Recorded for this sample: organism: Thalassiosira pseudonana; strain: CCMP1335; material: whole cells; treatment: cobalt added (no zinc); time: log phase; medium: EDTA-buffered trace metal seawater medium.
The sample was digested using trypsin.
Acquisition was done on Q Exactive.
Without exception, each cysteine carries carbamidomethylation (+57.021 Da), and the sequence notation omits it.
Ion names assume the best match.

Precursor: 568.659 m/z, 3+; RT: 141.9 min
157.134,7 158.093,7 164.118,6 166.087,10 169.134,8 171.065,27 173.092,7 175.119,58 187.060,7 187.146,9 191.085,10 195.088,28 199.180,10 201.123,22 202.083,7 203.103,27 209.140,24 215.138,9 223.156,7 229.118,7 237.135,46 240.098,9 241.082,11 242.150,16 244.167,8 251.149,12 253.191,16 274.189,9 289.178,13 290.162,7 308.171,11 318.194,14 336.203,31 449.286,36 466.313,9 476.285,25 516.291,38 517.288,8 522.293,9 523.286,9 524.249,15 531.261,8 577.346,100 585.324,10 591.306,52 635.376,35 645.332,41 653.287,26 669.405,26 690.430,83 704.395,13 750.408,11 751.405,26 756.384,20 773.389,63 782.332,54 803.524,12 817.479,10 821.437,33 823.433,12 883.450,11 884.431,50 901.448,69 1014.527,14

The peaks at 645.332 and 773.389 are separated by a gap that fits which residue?
That is a gap of 128.057, so it matches glutamine (Q) (residue mass 128.059).

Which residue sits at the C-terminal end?
Residue: arginine (R).

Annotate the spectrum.
158.093 is y1-NH3 | 175.119 is y1 | 209.140 is a2 | 237.135 is b2 | 242.150 is internal LQ | 274.189 is y2 | 289.178 is b5(2+) | 318.194 is b3-H2O | 336.203 is b3 | 449.286 is b4 | 516.291 is y4 | 577.346 is b5 | 645.332 is y5 | 690.430 is b6 | 773.389 is y6 | 803.524 is b7 | 883.450 is y7-H2O | 884.431 is y7-NH3 | 901.448 is y7 | 1014.527 is y8

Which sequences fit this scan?
HVVLQLLQQEQNVR, 99%

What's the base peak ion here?
m/z 577.346 = b5; the first 5 residues (HVVLQ), charge 1+.

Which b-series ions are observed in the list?
b2, b3, b4, b5, b6 and b7.